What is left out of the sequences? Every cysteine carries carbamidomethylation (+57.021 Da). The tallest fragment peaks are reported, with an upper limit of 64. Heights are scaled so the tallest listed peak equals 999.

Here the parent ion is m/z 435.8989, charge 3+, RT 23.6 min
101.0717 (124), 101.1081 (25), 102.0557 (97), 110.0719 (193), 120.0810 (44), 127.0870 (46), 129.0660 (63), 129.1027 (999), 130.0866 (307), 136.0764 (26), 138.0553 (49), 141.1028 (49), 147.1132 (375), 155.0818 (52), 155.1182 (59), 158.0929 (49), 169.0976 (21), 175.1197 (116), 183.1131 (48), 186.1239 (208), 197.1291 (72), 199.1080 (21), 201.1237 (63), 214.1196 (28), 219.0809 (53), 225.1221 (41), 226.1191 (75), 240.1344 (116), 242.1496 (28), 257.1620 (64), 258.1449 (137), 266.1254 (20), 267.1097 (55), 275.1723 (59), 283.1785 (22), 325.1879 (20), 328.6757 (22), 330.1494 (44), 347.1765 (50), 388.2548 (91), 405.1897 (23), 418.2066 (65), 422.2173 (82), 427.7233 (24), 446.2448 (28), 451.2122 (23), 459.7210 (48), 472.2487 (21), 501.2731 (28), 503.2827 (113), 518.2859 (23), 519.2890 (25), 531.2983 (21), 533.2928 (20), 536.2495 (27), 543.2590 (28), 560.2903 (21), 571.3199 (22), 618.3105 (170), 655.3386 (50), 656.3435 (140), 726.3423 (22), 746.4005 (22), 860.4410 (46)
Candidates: {"KAM(ox)VNKDDIQK": "99%"}
Mods: oxidation on M3 | Calculated monoisotopic mass: 1304.6758 Da | Mass error: -0.7 ppm | Matched intensity: 57% | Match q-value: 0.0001 | Protein match: Myosin-10 (Myh10, Q61879) | Location: 68-78 | Organism: Mus musculus | Neutral mass: 1304.675 Da
Fragment annotation:
| m/z | ion |
|---|---|
| 129.1027 | y1-H2O |
| 147.1132 | y1 |
| 130.0866 | y1-NH3 |
| 618.3105 | y5 |
| 258.1449 | y2-NH3 |
| 101.0717 | imm Q |
| 503.2827 | y4 |
| 388.2548 | y3 |
| 422.2173 | y7-NH3++ |
| 257.1620 | y2-H2O |
| 275.1723 | y2 |
| 347.1765 | b3 |
| 459.7210 | b8++ |
| 183.1131 | b2-NH3 |
| 860.4410 | y7 |
| 330.1494 | b3-NH3 |
| 543.2590 | b5-NH3 |
| 446.2448 | b4 |
| 101.1081 | a1 |
| 451.2122 | b8-NH3++ |
| 746.4005 | y6 |
| 283.1785 | b3-CH4SO |
| 560.2903 | b5 |

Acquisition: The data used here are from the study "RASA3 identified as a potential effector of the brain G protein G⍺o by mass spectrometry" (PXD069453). Species: Mus musculus. Experimental condition: material: whole brain lysate immunoprecipitate; treatment: anti-Gαo IP, GTPγS; dose: 100 µM nucleotide; extract: gel plug in-gel tryptic digest. The digestion used trypsin. Source instrument: Q Exactive Plus.